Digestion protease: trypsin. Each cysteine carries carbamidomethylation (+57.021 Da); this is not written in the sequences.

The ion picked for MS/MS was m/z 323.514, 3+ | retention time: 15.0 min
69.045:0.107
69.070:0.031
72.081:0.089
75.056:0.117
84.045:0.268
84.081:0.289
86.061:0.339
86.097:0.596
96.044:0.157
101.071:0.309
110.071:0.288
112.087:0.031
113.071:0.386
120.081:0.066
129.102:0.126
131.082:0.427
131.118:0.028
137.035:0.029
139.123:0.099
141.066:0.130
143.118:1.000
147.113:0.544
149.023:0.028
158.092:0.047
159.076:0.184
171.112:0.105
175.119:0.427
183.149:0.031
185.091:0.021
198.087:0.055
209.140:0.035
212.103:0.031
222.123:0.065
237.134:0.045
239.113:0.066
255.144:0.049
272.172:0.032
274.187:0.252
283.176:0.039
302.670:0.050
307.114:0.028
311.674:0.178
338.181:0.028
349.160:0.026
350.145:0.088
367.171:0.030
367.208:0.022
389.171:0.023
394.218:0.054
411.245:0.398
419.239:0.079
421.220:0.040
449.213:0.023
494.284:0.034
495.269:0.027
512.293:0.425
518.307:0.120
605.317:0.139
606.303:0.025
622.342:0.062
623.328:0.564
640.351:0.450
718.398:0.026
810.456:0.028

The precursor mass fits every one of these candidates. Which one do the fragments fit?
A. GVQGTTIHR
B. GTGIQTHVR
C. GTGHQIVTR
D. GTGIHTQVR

Final answer: B, GTGIQTHVR.

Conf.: 99%
Labelled peaks: 72.081 imm. V, 84.045 imm. Q-NH3, 86.097 imm. L/I, 101.071 imm. Q, 110.071 imm. H, 112.087 imm. R-NH3, 131.082 a2, 141.066 b2-H2O, 143.118 int GI-CO, 158.092 y1-NH3, 159.076 b2, 171.112 int GI, 175.119 y1, 198.087 b3-H2O, 209.140 int HV-CO, 237.134 int HV, 239.113 int TH, 274.187 y2, 311.674 y5-H2O++, 338.181 int THV, 349.160 int QTH-H2O, 367.171 int QTH, 394.218 y3-NH3, 411.245 y3, 494.284 y4-H2O, 495.269 y4-NH3, 512.293 y4, 622.342 y5-H2O, 623.328 y5-NH3, 640.351 y5, 810.456 y7